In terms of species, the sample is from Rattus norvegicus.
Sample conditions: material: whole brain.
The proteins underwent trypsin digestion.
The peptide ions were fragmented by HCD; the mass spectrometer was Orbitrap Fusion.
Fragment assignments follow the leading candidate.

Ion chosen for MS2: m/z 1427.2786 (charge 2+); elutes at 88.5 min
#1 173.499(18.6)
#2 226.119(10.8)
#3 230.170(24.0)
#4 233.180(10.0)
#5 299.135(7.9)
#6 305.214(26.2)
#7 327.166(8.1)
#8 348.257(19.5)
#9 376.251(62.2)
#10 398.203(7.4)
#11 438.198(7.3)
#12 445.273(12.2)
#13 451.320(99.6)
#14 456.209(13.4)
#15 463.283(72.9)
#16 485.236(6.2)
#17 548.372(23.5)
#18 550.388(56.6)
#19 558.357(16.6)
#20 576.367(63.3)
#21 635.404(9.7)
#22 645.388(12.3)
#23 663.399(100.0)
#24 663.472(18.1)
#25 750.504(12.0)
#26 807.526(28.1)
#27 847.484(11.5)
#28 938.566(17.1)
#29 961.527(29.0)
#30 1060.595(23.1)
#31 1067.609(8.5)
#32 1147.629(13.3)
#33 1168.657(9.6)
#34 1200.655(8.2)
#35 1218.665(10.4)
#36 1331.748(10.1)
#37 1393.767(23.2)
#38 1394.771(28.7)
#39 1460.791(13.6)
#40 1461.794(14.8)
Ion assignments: 451.320 (y1 +K(tmtpro)) | 550.388 (y2 +V) | 663.472 (y3 +I) | 750.504 (y4 +S) | 807.526 (y5 +G) | 938.566 (y6 +M) | 1067.609 (y7 +E) | 1168.657 (y8 +T) | 1393.767 (y10 +PQ) | 376.251 (b1 +(tmtpro)-A) | 463.283 (b2 +S) | 576.367 (b3 +I) | 663.399 (b4 +S) | 847.484 (b6 +PS) | 961.527 (b7 +N) | 1060.595 (b8 +V) | 1147.629 (b9 +S) | 1218.665 (b10 +A) | 1331.748 (b11 +L) | 1460.791 (b12 +E) | 445.273 (b2-H2O) | 558.357 (b3-H2O) | 645.388 (b4-H2O) | 1200.655 (b10-H2O) | 348.257 (a1) | 548.372 (a3) | 635.404 (a4) | 226.119 (PQ internal) | 299.135 (PSN internal) | 327.166 (PQT internal) | 398.203 (PSNV internal) | 456.209 (EPQT internal) | 485.236 (PSNVS internal) | 305.214 (intact tag) | 1394.771 (y10 13C) | 1461.794 (b12 13C)
Top hit: (tmtpro)-ASISPSNVSALEPQTEMGSIVK(tmtpro), 99%
Mass error: -0.8 ppm | Intensity explained: 94% | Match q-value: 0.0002 | Taxon: Rattus norvegicus | Order not shown by the fragments: P5-S6, P13-Q14